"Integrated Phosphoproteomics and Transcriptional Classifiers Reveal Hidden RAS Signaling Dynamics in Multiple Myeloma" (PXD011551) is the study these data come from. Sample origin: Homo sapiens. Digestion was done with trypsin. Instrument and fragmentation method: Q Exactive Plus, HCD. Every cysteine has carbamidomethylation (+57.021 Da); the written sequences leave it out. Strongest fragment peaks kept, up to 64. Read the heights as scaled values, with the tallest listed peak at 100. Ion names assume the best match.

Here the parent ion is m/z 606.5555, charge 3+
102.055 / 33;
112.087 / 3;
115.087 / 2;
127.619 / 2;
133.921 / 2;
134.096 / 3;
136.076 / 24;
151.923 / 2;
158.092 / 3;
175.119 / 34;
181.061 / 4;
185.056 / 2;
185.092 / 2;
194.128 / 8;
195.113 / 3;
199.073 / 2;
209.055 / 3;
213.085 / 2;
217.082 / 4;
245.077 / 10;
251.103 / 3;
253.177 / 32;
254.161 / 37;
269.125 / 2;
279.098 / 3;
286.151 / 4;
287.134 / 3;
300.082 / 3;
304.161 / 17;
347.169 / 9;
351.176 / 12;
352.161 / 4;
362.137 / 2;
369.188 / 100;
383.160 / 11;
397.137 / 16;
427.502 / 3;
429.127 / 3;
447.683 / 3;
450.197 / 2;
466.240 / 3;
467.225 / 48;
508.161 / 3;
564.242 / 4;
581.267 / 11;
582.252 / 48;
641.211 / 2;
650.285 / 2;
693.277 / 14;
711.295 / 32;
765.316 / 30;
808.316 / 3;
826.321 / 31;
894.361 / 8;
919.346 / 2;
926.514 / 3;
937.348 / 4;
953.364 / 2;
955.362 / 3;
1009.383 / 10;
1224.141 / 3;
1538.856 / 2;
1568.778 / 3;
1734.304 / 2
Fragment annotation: y1 +R (175.119), y2 +E (304.161), y3 +Y (467.225), y4 +D (582.252), y5 +E (711.295), y6 +D (826.321), y7 +E (955.362), b2 +RP (254.161), b3 +D (369.188), b4 +P (466.240), b5 +D (581.267), y1-NH3 (158.092), y2-H2O (286.151), y2-NH3 (287.134), y3-NH3 (450.197), y5-H2O (693.277), y6-H2O (808.316), y7-H2O (937.348), b3-H2O (351.176), b3-NH3 (352.161), b5-NH3 (564.242), b6-H3PO4 (650.285), b7-H3PO4 (765.316), b7-H3PO4 2+ (383.160), b8-H3PO4 (894.361), b8-H3PO4 2+ (447.683), b9-H3PO4 (1009.383), PD-CO internal (185.092), PD internal (213.085), DE-CO internal (217.082), DE internal (245.077), DY-CO internal (251.103), DY internal (279.098), E immonium (102.055), R-NH3 immonium (112.087), Y immonium (136.076)
Putative peptide: RPDPDS[Phospho]DEDEDYER
Conf.: 0.99
Runners-up: -
Elemental formula: C69H101N20O36P; Calculated mass: 1816.6425 Da; Precursor mass error: +1.2 ppm; Explained intensity: 82%; Protein: Splicing factor 45 (RBM17, Q96I25); Residues: 150-163; Observed mass: 1816.645 Da